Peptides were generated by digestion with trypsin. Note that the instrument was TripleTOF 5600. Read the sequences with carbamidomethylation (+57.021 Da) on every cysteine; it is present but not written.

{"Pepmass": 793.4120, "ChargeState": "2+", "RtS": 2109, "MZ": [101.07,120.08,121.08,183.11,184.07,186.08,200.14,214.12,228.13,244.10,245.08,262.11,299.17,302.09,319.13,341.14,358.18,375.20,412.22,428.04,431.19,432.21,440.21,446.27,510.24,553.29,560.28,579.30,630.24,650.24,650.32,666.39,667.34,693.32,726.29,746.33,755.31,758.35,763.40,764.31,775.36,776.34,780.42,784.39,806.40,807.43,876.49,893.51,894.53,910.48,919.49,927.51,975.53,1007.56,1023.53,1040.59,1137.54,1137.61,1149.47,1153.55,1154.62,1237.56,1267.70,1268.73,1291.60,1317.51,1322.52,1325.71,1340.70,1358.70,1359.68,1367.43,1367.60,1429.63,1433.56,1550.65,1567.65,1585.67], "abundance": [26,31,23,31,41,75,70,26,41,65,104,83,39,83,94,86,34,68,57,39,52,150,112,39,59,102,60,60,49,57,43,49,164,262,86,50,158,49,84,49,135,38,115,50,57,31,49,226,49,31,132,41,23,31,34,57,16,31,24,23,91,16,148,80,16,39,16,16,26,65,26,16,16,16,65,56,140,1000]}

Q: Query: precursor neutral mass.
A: (m/z − 1.00728) × 2 = 1584.809 Da.

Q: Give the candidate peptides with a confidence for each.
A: NIPENVLINFIGQD (99%)

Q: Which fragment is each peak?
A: imm F 120.08, a2 200.14, b2 228.13, y2-NH3 245.08, y2 262.11, internal IGQ 299.17, y3 319.13, internal INF 375.20, y4 432.21, internal PENV 440.21, b6-NH3 650.32, b6 667.34, y6 693.32, b7-NH3 763.40, b7 780.42, y7 806.40, b8-NH3 876.49, b8 893.51, y8 919.49, b9 1007.56, b10-NH3 1137.61, b10 1154.62, b11 1267.70, y12-H2O 1340.70, y12 1358.70

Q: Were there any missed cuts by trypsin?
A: Missed cleavages: none.

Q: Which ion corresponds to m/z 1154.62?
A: At m/z 1154.62: b10, corresponding to the first 10 residues (NIPENVLINF), charge 1+.